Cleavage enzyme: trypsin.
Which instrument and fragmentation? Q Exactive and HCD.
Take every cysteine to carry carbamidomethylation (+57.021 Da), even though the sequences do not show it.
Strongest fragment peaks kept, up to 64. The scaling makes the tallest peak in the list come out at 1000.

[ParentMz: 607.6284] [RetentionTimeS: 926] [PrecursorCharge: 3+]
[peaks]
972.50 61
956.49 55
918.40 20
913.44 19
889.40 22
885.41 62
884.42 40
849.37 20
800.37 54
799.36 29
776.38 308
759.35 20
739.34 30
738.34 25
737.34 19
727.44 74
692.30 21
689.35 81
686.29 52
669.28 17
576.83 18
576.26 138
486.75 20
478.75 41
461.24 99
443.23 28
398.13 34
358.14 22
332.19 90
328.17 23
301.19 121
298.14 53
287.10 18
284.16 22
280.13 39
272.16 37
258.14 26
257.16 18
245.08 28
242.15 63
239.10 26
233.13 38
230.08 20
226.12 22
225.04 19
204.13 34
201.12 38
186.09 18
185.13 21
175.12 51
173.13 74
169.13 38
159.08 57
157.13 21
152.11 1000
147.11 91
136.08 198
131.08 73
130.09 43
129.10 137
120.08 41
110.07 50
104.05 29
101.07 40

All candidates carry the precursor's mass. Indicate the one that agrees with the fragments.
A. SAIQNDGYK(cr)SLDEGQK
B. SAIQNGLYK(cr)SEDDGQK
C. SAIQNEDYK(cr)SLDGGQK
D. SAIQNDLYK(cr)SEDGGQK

A, peptide SAIQNDGYK(cr)SLDEGQK.

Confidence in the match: 90%
Identified fragments:
147.11: y1
332.19: y3
461.24: y4
576.26: y5
689.35: y6
776.38: y7
972.50: y8
486.75: y8 2+
159.08: b2
272.16: b3
849.37: b8
129.10: y1-H2O
130.09: y1-NH3
257.16: y2-H2O
258.14: y2-NH3
443.23: y4-H2O
759.35: y7-NH3
669.28: b7-NH3
131.08: a2
287.10: int(NDG)
358.14: int(QND)
101.07: Imm-Q
136.08: Imm-Y